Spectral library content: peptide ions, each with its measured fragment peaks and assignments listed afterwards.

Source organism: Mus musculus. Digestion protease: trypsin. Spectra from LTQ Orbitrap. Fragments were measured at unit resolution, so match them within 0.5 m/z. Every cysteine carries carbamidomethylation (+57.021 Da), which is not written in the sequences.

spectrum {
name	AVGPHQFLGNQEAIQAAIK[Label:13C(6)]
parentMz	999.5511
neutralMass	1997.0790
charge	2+
#m/e  Rel. Int.  annotation
408.40  8
519.29  11
536.16  17  y5+
590.28  10  b6+
666.94  9
702.22  8  y7-H2O+
719.31  7  b7-H2O+
720.39  22  y7+
725.17  7
737.18  20  b7+
738.05  11  b7+ isotope
767.03  13
792.65  8
808.82  11
822.50  21
831.02  16
831.86  16
837.43  42  y15++
838.69  10
842.56  8
849.47  19  y8+
850.41  50  b8+
851.44  20  b8+ isotope
858.00  25
858.69  22
867.09  30
868.13  8
870.21  8
885.99  33  y16++
905.38  10
906.29  14
907.31  18  b9+
914.57  100  y17++
923.67  20
957.35  15
964.23  13
977.58  8  y9+
981.69  36
982.45  26
983.33  14
990.83  20
1021.32  9  b10+
1091.44  18  y10+
1148.42  80  y11+
1149.39  34
1261.62  35  y12+
1262.65  9  y12+ isotope
1278.38  12  b12+
1279.50  9  b12+ isotope
1332.40  7  b13-NH3+
1349.76  14
1350.53  11
1381.15  9
1408.54  49  y13+
1409.68  8  y13+ isotope
1462.45  38  b14+
1463.45  17  b14+ isotope
1519.67  12  y14-NH3+
1520.46  8
1536.41  18
1590.57  13  b15+
1591.68  13  b15+ isotope
1661.61  12  b16+
1732.63  13  b17+
}
Conf.: 99%

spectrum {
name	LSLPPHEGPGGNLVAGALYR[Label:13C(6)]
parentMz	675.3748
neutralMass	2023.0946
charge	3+
#m/e  Rel. Int.  annotation
457.05  6
478.91  11
510.78  6
514.53  8
528.23  21  y4+
535.90  12
536.77  6
563.96  5
564.82  6
565.42  6
566.43  18
569.82  28
571.07  16
578.67  11  b12++
585.18  47  y5+
608.70  18
617.85  29
619.25  17
620.39  9
621.29  8
625.24  8
626.13  26  y13++ or b13-H2O++
626.89  6
628.15  7
632.18  9
635.16  28  b13++
635.86  15
639.11  7
639.93  10
643.03  7
648.22  5
649.55  10
651.76  17
653.39  8
654.33  18
655.29  24
656.30  100  y6+
657.38  35  y6+ isotope
658.23  8
660.20  23
662.40  13
663.86  13
666.21  38
666.88  14
711.09  18
711.76  13
719.10  7
720.49  16  b15++
725.36  7
738.13  7
739.93  10
754.70  7
755.42  46  y7+
756.44  21  y7+ isotope
759.89  7
775.46  10
807.46  9  y16++
843.38  6
855.70  50
856.36  82  y17++
868.32  8  y8+
912.18  16
913.04  12
961.21  5
}
Conf.: 99%

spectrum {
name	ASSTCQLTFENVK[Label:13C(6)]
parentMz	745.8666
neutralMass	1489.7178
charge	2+
#m/e  Rel. Int.  annotation
366.37  13  y3+
477.33  12  y4-H2O+
491.32  7
495.32  22  y4+
507.13  6  b5+
555.37  7
572.85  13  y9++
574.27  7
583.24  9
591.20  6
600.45  12
612.28  8
614.54  7
618.42  8
623.38  9  y10++
642.41  41  y5+
648.94  14
657.33  9
658.09  19
666.89  16  y11++
677.42  9
681.18  8
682.49  7
684.37  5
691.60  6
693.44  6
695.31  13
702.56  6
704.43  5
705.92  11
710.24  10
712.63  24
713.52  47
714.69  17
717.58  8
718.88  19
721.85  9
724.13  11
726.44  6  y6-NH3+
727.70  100
728.60  45
729.48  10
733.87  5
735.60  10
736.76  78  precursor-H2O++
737.61  9
796.39  10
813.42  5
831.51  7  b8-H2O+
849.53  6  b8+
856.54  20  y7+
867.36  8
967.37  7
978.36  11
984.48  23  y8+
996.47  7  b9+
1053.47  6
1107.67  9
1125.49  12  b10+
1144.67  19  y9+
1238.65  9
1239.64  12  b11+
1240.64  6  b11+ isotope
1338.56  16  b12+
}
Conf.: 99%

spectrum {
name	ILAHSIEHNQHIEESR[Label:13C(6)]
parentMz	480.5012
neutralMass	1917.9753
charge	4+
#m/e  Rel. Int.  annotation
199.15  4
226.96  5
268.32  8  y2+
310.15  4
320.32  3
371.91  5
379.81  5
382.79  6
394.14  6
404.72  7
405.72  6
423.12  4
424.15  13
426.08  4
427.18  4
431.20  7
431.84  12
435.63  15
436.53  6
444.44  8
450.03  9
451.17  4
452.27  12
454.93  4
456.89  4
457.93  7
459.11  9
462.04  13
464.61  4
466.19  4
467.00  3
467.92  10
468.73  10
471.28  21
472.06  13
473.68  9
474.55  7
495.97  4
529.83  4
535.37  8
541.29  24
551.80  4
553.58  12
559.21  26
563.96  27
565.11  100  y14+++
565.91  9
567.62  4
590.64  15
596.62  8
601.71  10
602.86  48  y15+++
603.52  5
606.52  6
607.39  6
618.96  4
627.07  4
641.03  10  b11++
664.49  6
668.86  3
713.34  3
714.24  5
743.03  12  y12++
764.42  6  b7+
}
Conf.: 99%